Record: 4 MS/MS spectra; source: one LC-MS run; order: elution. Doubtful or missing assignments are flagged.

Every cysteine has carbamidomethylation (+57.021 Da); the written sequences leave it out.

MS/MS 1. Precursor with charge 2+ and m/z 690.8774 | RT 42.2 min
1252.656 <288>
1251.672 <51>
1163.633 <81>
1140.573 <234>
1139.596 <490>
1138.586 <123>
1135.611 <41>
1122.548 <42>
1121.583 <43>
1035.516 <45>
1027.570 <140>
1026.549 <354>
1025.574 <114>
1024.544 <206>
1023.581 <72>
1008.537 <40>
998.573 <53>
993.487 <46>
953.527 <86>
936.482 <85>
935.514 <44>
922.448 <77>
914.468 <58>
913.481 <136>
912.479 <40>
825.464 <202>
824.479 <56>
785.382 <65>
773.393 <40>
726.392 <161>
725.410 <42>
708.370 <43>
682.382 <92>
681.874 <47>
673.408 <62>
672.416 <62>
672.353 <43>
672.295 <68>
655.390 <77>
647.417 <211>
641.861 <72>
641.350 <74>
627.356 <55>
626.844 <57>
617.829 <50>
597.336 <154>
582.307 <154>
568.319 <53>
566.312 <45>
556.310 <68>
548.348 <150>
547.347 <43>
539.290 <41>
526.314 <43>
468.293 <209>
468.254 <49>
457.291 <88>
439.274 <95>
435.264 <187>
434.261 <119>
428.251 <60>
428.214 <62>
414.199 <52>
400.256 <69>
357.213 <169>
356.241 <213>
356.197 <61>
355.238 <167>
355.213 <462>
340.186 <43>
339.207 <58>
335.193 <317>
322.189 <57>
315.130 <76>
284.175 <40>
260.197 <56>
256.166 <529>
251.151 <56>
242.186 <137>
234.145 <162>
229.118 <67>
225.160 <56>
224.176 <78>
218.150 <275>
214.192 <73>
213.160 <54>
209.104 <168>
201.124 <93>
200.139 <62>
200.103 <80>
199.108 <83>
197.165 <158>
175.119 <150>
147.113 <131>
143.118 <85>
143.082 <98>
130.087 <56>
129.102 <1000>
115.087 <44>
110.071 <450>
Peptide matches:
1) KLDAQVQ[+0.9840]ELHAK [almost certain]
Calculated monoisotopic mass: 1379.7409 Da
Order not fixed by the main ion series: V6-Q7
What each peak is:
129.102 y1-H2O+
355.213 y3+
110.071 immonium H
1026.549 b9+
1252.656 y11+
218.150 y2+
468.293 y4+
1024.544 y9+
357.213 b3+
582.307 b10++
597.336 y5+
242.186 b2+
147.113 y1+
201.124 y2-NH3+
936.482 y8-NH3+
224.176 b2-H2O+
315.130 int. DAQ
214.192 a2+
400.256 a4+
556.310 b5+
200.139 y2-H2O+
428.214 int. LDAQ
428.251 b4+
339.207 b3-H2O+
322.189 int. LHA
225.160 b2-NH3+
130.087 y1-NH3+
414.199 int. DAQV
617.829 b11++
468.254 y8-H2O++
681.874 p-H2O++
340.186 b3-NH3+
708.370 y6-H2O+
1122.548 y10-NH3+
1008.537 b9-H2O+

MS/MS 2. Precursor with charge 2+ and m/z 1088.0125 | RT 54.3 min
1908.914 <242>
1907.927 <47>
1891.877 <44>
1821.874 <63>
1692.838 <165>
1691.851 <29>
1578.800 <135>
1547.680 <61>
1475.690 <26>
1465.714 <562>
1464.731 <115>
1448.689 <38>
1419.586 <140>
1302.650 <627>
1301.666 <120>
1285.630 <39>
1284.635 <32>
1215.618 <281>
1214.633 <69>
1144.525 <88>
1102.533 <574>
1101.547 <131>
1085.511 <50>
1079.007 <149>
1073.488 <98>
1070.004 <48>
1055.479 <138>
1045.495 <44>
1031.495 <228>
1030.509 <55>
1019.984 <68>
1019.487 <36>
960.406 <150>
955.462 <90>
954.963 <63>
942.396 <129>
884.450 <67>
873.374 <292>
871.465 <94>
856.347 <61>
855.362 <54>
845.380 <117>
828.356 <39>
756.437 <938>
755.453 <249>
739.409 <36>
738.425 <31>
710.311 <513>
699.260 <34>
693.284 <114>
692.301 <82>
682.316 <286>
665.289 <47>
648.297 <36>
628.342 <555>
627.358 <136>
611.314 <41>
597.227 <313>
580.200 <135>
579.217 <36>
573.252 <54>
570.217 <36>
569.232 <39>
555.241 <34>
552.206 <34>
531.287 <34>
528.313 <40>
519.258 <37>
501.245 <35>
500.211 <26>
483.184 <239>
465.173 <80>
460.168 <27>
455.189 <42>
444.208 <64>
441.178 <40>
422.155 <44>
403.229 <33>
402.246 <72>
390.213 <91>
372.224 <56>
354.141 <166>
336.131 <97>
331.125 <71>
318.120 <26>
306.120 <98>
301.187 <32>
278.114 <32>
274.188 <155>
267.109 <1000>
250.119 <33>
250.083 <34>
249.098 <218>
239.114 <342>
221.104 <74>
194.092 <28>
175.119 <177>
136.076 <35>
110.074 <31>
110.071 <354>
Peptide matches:
1) HESENLYSIACDKPQQ[+0.9840]VR [about even]
2) HESENLYSIACDKPQ[+0.9840]QVR [about even]
What each peak is (first sequence):
267.109 b2+
756.437 y6+
1302.650 y11+
1102.533 y9+
1465.714 y12+
628.342 y5+
710.311 b6+
110.071 immonium H
239.114 a2+
597.227 b5+
873.374 b7+
682.316 a6+
1215.618 y10+
1908.914 y16+
483.184 b4+
1031.495 y8+
249.098 b2-H2O+
175.119 y1+
354.141 b3+
1692.838 y14+
274.188 y2+
960.406 b8+
1079.007 p-H2O++
1419.586 b12+
1055.479 b9-H2O+
1578.800 y13+
580.200 b5-NH3+
942.396 b8-H2O+
845.380 a7+
693.284 b6-NH3+
1073.488 b9+
336.131 b3-H2O+
871.465 y7+
955.462 y16++ isotope
1144.525 b10+
692.301 b6-H2O+
465.173 b4-H2O+
331.125 int. SEN
1019.984 y17++ isotope
444.208 int. SENL
1821.874 y15+
954.963 y16++
856.347 b7-NH3+
1547.680 b13+
855.362 b7-H2O+
1085.511 y9-NH3+
1891.877 y16-NH3+
1045.495 a9+
455.189 a4+
611.314 y5-NH3+
569.232 a5+
1285.630 y11-NH3+
1448.689 y12-NH3+
1019.487 y17++
579.217 b5-H2O+
739.409 y6-NH3+
136.076 immonium Y
531.287 y4+
403.229 y3+
1284.635 y11-H2O+
460.168 int. ESEN

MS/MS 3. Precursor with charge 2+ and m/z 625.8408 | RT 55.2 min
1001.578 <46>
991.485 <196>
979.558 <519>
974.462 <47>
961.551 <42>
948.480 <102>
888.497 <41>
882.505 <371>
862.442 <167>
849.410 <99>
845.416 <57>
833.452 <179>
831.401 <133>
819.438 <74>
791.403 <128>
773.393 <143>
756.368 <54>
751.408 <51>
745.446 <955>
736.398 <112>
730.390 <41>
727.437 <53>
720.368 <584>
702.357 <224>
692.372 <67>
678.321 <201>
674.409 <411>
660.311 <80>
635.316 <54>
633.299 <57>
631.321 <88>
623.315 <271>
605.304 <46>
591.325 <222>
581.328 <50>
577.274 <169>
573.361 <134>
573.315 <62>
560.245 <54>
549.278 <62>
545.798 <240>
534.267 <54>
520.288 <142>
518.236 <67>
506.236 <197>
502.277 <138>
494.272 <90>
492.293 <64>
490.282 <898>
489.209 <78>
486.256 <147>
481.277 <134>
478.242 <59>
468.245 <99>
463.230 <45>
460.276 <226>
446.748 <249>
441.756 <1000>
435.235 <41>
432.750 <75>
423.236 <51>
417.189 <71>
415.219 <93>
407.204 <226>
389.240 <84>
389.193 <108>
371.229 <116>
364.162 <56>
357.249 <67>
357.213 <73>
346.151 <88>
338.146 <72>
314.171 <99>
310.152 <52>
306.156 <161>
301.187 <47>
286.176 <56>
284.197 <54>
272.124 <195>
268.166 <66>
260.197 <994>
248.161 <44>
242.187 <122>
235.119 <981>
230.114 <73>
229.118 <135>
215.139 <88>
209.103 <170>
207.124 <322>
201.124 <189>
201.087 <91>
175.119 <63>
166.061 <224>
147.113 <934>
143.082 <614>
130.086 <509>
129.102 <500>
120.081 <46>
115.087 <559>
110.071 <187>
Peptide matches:
1) [+43.0058]-VEPHATIAEIK [almost certain]
Calculated monoisotopic mass: 1249.6667 Da
Order not fixed by the main ion series: none
What each peak is:
441.756 y8++
260.197 y2+
235.119 int. PH
745.446 y7+
147.113 y1+
490.282 y9++
143.082 b1+
115.087 a1+
979.558 y9+
130.086 y1-NH3+
129.102 y1-H2O+
674.409 y6+
882.505 y8+
207.124 int. PH-CO
545.798 y10-H2O++
407.204 int. PHAT
460.276 y4+
591.325 int. PHATIA
678.321 b6+
506.236 b4+
991.485 b9+
272.124 b2+
110.071 immonium H
209.103 int. HA
577.274 b5+
862.442 b8+
306.156 int. PHA
773.393 b7-H2O+
520.288 int. PHATI
573.361 y5+
481.277 y9-H2O++
791.403 b7+
242.187 y2-H2O+
371.229 y3-H2O+
314.171 int. IAE
415.219 int. TIAE
201.087 int. AE
346.151 int. EPH-H2O
215.139 int. TI
389.240 y3+
660.311 b6-H2O+
432.750 y8-H2O++
357.213 int. ATIA
268.166 int. ATI-H2O
549.278 a5+
478.242 a4+
286.176 int. ATI
364.162 int. EPH
727.437 y7-H2O+
310.152 int. HAT
423.236 int. HATI
961.551 y9-H2O+

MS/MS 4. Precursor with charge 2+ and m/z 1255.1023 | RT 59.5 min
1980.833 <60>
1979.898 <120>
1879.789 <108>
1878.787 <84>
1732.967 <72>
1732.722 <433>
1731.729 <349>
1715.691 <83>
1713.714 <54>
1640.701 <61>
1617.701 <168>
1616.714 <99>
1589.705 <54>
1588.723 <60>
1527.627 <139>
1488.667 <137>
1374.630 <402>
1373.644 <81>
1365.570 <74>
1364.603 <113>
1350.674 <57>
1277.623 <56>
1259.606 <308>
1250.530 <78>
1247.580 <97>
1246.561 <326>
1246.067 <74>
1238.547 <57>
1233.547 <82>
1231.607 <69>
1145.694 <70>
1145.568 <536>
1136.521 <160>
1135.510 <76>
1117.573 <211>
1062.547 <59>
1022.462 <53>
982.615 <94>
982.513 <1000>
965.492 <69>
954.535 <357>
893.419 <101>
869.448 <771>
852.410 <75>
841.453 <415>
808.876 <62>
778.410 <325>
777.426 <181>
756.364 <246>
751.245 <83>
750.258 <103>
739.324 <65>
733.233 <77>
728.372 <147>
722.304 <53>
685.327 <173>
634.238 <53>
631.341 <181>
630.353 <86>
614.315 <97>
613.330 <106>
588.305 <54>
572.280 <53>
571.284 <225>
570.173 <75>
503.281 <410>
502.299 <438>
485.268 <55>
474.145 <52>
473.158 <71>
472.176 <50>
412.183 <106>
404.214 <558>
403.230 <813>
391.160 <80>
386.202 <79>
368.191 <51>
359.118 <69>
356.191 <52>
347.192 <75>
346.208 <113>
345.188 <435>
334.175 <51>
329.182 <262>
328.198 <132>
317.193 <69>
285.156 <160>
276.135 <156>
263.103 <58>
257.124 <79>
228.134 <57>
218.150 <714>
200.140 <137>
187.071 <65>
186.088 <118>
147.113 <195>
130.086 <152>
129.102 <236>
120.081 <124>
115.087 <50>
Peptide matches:
1) TSRPENAIIYNNNEDFQVGQ[+0.9840]AK [about even]
2) TSRPENAIIYNNNEDFQ[+0.9840]VGQAK [about even]
What each peak is (first sequence):
869.448 b8+
218.150 y2+
404.214 y4+
345.188 b3+
841.453 a8+
503.281 y5+
778.410 y7+
329.182 y3-H2O+
756.364 b7+
129.102 y1-H2O+
571.284 b5+
147.113 y1+
631.341 y6+
685.327 b6+
285.156 int. QVG
1136.521 y10+
130.086 y1-NH3+
728.372 a7+
200.140 y2-H2O+
120.081 immonium F
1364.603 y12+
412.183 int. PENA
614.315 y6-NH3+
1233.547 y11-NH3+
391.160 int. DFQ
386.202 y4-H2O+
347.192 y3+
317.193 a3+
359.118 int. NED
472.176 int. NNNE

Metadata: The analysed material came from Homo sapiens. Sample conditions: clinical group: histologically normal; time: fetal; material: placenta; extract: basic reversed-phase peptide fractionation; method: basic reversed-phase fractionation, LTQ Orbitrap Elite; fraction: 18. Proteolysis: trypsin. Dissociation method: HCD.